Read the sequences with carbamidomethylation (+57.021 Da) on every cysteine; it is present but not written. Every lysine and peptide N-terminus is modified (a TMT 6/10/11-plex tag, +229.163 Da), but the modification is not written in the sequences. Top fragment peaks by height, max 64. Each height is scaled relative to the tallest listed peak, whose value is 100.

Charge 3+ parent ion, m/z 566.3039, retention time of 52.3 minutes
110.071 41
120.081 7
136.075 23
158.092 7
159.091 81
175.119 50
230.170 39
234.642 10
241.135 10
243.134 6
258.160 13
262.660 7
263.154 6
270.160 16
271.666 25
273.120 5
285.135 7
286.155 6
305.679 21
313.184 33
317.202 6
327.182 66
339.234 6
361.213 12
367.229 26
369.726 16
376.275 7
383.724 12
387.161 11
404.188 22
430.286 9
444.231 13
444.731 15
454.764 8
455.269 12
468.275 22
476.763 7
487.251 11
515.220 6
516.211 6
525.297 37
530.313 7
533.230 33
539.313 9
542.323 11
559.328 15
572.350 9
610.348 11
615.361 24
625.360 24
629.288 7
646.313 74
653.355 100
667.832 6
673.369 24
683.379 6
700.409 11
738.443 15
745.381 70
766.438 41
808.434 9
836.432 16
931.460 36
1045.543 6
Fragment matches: 110.071 (imm. H), 158.092 (y1-17), 159.091 (imm. W), 175.119 (y1), 230.170 (intact tag), 234.642 (b2^2), 243.134 (internal LE), 258.160 (internal WV-28), 263.154 (b3^2), 273.120 (y2-17), 286.155 (internal WV), 327.182 (b4^2), 339.234 (a1), 367.229 (b1), 383.724 (b5^2), 387.161 (y3-17), 404.188 (y3), 444.231 (y11^3), 468.275 (b2), 476.763 (b6^2), 515.220 (y4-18), 525.297 (b3), 533.230 (y4), 625.360 (a4), 629.288 (y5-17), 646.313 (y5), 653.355 (b4), 738.443 (a5), 745.381 (y6), 766.438 (b5), 931.460 (y7)
Call: HTGQIWVLENDR 0.99
PTMs: only the fixed ones | Chemical formula: C72[13C]4H118N21[15N]O22 | Explained intensity: 68% | Bonds covered: 10 of 11 | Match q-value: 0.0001 | Taxon: Mus musculus | Residues the ladder does not order: N10-D11

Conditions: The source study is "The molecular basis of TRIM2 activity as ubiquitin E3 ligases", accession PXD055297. Species listed for the study: Homo sapiens and Mus musculus. Experimental condition: method: TMT isobaric labelling, high pH reversed-phase fractionation, nanoLC-MS/MS DDA; fraction: fraction 11. Enzyme used for proteolysis: trypsin. The fragmentation method was HCD.